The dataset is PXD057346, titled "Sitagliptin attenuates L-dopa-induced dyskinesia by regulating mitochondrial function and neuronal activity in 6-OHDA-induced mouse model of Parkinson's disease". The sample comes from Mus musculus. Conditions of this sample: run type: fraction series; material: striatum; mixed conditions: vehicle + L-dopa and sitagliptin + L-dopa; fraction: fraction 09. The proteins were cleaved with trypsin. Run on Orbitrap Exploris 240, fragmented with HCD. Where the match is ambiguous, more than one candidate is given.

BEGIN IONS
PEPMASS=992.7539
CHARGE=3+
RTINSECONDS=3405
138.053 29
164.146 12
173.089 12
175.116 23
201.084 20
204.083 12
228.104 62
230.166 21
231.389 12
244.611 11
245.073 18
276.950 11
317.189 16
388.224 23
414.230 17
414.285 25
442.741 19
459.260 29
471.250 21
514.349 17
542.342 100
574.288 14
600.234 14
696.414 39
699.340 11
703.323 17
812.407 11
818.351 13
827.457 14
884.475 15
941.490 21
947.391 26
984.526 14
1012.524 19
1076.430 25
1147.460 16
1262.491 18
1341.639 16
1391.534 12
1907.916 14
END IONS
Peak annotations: [(175.116, "y(1)"), (317.189, "y(3)"), (388.224, "y(4)"), (459.260, "y(5)"), (574.288, "y(6)"), (703.323, "y(7)"), (818.351, "y(8)"), (947.391, "y(9)"), (1076.430, "y(10)"), (1147.460, "y(11)"), (1262.491, "y(12)"), (1391.534, "y(13)"), (414.285, "b(2)"), (542.342, "b(3)"), (696.414, "b(5)"), (827.457, "b(6)"), (884.475, "b(7)"), (941.490, "b(8)"), (1012.524, "b(9)"), (1341.639, "b(12)"), (514.349, "a(3)"), (173.089, "int AE-CO"), (201.084, "int AE"), (245.073, "int ED"), (230.166, "tag ion")]
Likeliest peptide: [TMT6plex]-LAQPGMGGAEAEDEEDAEEDEDAAAAR
Certainty: 0.99
Mods: a TMT 6/10/11-plex tag on the N-terminus; Molecular formula: C116[13C]4H187N32[15N]O53S; Theoretical neutral mass: 2975.2777 Da; Bonds covered: 20 of 26; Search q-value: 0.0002; Stretches of unproven order: L1-A2, P4-G5, E10-E12, D13-E14